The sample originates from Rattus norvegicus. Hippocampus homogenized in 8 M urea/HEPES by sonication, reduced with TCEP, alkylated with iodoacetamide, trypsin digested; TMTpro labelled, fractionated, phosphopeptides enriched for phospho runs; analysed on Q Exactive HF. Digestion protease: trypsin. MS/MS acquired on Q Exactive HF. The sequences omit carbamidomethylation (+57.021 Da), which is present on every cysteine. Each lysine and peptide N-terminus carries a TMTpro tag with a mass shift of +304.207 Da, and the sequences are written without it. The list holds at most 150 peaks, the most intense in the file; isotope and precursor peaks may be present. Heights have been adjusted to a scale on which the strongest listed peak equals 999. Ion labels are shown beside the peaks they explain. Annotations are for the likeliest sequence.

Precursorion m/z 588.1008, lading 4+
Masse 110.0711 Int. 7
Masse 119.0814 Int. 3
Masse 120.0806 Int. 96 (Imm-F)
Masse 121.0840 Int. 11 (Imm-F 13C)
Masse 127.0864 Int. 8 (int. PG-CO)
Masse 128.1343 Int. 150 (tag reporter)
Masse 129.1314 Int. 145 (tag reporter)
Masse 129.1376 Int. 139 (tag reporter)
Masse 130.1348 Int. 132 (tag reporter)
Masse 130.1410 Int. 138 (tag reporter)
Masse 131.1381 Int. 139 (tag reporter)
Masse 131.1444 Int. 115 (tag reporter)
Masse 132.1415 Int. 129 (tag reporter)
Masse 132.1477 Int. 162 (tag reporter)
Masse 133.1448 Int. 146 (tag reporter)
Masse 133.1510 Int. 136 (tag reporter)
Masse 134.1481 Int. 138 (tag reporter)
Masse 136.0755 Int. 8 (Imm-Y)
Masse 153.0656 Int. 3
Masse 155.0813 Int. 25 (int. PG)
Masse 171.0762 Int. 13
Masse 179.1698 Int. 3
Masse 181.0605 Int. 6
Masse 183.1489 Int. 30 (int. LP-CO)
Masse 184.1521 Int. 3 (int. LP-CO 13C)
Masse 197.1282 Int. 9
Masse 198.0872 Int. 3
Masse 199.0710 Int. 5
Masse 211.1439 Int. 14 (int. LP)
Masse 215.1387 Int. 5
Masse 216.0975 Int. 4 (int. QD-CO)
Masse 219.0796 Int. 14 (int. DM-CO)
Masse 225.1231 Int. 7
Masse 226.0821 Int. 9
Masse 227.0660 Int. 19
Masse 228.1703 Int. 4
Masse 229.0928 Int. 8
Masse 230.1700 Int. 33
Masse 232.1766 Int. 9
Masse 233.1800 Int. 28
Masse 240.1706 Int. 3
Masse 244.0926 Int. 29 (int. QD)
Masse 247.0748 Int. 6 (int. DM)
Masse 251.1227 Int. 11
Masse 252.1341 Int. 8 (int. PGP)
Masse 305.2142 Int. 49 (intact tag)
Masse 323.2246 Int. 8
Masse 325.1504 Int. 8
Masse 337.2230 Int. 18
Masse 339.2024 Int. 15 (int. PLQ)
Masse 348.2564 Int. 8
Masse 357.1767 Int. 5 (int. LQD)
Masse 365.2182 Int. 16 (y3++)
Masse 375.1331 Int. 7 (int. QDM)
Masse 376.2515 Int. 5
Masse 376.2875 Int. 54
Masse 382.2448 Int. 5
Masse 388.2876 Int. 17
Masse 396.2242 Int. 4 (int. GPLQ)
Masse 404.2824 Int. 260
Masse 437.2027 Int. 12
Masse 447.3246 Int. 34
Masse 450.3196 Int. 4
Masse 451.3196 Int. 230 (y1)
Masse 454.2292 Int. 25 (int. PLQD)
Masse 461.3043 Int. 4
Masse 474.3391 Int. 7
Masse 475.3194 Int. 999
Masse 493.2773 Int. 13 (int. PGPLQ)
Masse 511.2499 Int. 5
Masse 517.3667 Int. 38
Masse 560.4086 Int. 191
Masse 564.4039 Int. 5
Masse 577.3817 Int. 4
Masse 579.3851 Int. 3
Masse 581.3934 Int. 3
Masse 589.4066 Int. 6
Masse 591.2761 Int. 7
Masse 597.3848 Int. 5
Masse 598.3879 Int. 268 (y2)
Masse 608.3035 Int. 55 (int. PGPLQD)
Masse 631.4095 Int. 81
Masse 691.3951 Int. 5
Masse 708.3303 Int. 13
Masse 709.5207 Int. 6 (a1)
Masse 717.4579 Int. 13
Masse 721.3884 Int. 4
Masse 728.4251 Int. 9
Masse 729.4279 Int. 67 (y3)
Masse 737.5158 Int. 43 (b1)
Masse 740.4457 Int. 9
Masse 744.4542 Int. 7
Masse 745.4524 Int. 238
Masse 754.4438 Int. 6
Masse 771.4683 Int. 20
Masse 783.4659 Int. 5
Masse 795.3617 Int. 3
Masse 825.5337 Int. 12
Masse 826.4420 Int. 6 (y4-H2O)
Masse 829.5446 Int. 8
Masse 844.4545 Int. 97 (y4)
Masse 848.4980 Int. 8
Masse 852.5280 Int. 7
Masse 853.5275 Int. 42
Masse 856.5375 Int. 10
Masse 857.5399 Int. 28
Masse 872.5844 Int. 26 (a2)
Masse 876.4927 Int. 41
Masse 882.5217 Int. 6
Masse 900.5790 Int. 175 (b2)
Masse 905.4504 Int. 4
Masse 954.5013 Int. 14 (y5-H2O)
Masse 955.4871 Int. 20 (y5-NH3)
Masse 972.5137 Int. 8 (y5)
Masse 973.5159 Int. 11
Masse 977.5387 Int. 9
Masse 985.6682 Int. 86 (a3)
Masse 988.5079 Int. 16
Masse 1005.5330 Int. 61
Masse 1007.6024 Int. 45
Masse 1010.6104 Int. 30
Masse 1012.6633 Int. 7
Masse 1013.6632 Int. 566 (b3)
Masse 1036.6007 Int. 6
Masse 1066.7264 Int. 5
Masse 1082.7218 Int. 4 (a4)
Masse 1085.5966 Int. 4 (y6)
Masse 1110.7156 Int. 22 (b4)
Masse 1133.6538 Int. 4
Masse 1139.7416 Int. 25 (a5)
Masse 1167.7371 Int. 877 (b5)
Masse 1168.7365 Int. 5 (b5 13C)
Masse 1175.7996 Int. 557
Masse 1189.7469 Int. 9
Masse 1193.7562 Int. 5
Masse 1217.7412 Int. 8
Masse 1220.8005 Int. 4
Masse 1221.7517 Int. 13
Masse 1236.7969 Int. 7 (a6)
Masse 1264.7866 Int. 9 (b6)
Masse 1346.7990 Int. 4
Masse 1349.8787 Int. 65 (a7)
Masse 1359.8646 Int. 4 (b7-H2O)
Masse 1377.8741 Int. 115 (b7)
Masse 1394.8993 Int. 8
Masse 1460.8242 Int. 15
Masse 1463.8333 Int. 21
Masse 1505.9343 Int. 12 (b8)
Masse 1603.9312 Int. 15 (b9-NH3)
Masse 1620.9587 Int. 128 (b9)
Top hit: KYLPGPLQDMFK 99%
Mods: only the fixed ones; Molecular formula: C92[13C]21H180N18[15N]6O26S; Calculated mass: 2348.3748 Da; Bond coverage: 11 of 11; Observed mass: 2348.374 Da; Peptide ends: one end was not made by the enzyme